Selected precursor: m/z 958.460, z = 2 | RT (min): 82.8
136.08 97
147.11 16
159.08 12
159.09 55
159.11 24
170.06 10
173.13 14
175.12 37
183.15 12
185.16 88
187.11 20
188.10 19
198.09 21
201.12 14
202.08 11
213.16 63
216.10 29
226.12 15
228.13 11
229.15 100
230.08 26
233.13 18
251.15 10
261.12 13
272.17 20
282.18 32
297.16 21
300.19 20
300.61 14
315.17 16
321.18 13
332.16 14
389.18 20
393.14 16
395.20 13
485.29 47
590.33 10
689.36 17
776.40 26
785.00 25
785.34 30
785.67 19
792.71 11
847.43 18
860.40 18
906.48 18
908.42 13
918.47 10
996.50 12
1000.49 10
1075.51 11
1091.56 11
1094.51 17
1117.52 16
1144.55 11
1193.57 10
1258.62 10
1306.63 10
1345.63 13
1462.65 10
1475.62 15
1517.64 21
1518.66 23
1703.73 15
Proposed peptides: {"IVSVGDDQEIHIYDCPI": 0.99}
Modifications: none | Molecular formula: C84H130N20O29S | Monoisotopic mass: 1914.9033 Da | Intensity explained: 31% | Bond coverage: 6 of 16 | Protein's organism: Homo sapiens | Observed mass: 1914.905 Da
Assigned peaks: 136.08 Imm-Y, 185.16 a2, 213.16 b2, 229.15 y2, 282.18 b3-H2O, 300.19 b3, 332.16 y3, 860.40 y7, 1193.57 b11

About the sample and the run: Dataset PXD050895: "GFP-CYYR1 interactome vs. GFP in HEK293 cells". Taxon: Homo sapiens. Experimental condition: strain: HEK293; material: cell lysate; extract: GFP-Trap affinity pull-down. Protein digestion was performed with trypsin. Tandem mass spectra were obtained on Q Exactive HF-X by means of HCD fragmentation.